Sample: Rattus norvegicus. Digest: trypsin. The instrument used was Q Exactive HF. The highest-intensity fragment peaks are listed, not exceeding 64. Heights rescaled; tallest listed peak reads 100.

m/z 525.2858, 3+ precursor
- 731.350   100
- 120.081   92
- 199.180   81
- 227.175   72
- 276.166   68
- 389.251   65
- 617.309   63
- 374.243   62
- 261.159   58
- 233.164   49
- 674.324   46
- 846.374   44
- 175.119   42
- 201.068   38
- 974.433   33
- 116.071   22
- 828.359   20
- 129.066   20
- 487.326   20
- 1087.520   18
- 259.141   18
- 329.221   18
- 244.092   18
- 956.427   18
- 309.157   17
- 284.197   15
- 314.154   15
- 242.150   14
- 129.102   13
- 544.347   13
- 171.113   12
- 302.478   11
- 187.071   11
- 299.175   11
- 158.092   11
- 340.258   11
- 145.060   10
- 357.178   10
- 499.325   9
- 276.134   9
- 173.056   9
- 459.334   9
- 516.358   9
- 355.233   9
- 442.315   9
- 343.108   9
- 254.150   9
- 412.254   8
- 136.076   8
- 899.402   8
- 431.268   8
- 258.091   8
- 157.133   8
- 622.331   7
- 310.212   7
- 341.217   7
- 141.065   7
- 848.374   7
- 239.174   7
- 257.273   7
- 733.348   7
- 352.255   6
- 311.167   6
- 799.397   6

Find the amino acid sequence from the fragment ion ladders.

The neutral mass calculated from the precursor m/z 525.2858 and charge 3+ is 1572.836 Da.

The y series goes from the C-terminus, and its starting value is water plus a proton (19.018):
y1 175.119: +156.101 = R
y2 276.166: +101.047 = T
y3 389.251: +113.085 = L/I
y4 617.309: +228.058 = C(+125.05)
y5 674.324: +57.015 = G
y6 731.350: +57.026 = G
y7 846.374: +115.024 = D
y? 974.433: +128.059 = perhaps Q, or A + G (order unknown)
y? 1087.520: +113.087 = L/I
From the last y ion up to MH+: 486.32 = a stretch that the mass alone does not identify

b ladder from the N-terminus, baseline proton = 1.007:
b2 227.175: +226.168 = a mass that would fit L/I + L/I
b3 374.243: +147.068 = F
b4 487.326: +113.083 = L/I

Reading, N- to C-terminus: [gap 226.168]FLL[gap 128.059]DGGC(+125.05)LTR (unresolved stretches are given as masses). Mass does not tell L from I, so L stands for either.

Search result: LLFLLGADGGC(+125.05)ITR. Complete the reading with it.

Gap 226.168 -> LL (226.168)
Gap 128.059 -> GA (128.059)
Peptide mass: 1572.833 Da (calculated).

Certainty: confident, 99%
Explained peaks:
Imm-F	120.081
int. GA	129.066
int. DG-CO	145.060
y1-NH3	158.092
int. LG	171.113
int. DG	173.056
y1	175.119
int. AD	187.071
a2	199.180
b2	227.175
int. LF-CO	233.164
int. LGA	242.150
int. GAD	244.092
y2-NH3	259.141
int. LF	261.159
y2	276.166
int. LLG	284.197
y4^2+	309.157
int. GGC(+125.05)	343.108
int. LLGA	355.233
int. LGAD	357.178
b3	374.243
y3	389.251
int. FLLG	431.268
a4	459.334
b4	487.326
y4	617.309
y5	674.324
y6	731.350
y7-H2O	828.359
y7	846.374
y8-H2O	899.402
y9-H2O	956.427
y9	974.433
y10	1087.520